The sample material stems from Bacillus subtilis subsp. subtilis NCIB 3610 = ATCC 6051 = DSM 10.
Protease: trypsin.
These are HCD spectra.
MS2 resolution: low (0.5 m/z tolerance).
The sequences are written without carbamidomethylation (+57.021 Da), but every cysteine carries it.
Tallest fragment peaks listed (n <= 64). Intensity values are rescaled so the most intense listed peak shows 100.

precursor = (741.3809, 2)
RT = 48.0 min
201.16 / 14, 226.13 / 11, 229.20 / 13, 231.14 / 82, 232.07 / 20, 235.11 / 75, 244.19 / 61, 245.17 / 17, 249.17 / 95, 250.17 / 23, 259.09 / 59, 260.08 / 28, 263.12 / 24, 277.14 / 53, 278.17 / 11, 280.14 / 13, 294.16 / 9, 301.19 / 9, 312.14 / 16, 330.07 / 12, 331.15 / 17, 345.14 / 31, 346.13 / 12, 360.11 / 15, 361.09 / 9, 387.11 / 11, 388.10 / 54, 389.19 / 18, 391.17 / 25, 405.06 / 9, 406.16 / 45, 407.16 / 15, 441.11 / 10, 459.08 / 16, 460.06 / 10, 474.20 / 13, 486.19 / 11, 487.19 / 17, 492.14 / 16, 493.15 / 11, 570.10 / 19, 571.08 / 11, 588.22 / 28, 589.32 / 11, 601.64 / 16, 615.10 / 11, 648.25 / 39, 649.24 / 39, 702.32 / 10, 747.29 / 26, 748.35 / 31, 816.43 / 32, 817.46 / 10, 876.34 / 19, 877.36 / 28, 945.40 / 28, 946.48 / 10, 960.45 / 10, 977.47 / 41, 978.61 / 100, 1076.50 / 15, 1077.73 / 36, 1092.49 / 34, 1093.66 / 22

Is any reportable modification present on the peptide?
No modifications to list.

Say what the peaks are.
y2 (244.19) | y3 (345.14) | y4 (492.14) | y6 (648.25) | y7 (747.29) | y8 (876.34) | y9 (977.47) | y10 (1076.50) | b2 (277.14) | b3 (406.16) | y2-H2O (226.13) | y4-H2O (474.20) | y9-NH3 (960.45) | b2-H2O (259.09) | b3-H2O (388.10) | b4-H2O (487.19) | b5-H2O (588.22) | a2 (249.17) | b3-H2O M+1 (389.19) | b3 M+1 (407.16) | b5-H2O M+1 (589.32)

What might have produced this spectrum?
EFEVTEVGVFTPK (99%)

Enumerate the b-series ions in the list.
b2 and b3.

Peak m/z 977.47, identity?
Peak m/z 977.47 -> y9: the last 9 residues (TEVGVFTPK), charge 1+.

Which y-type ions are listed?
y2, y3, y4, y6, y7, y8, y9 and y10.

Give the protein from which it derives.
Elongation factor 4 (lepA, P37949), residues 241 to 253.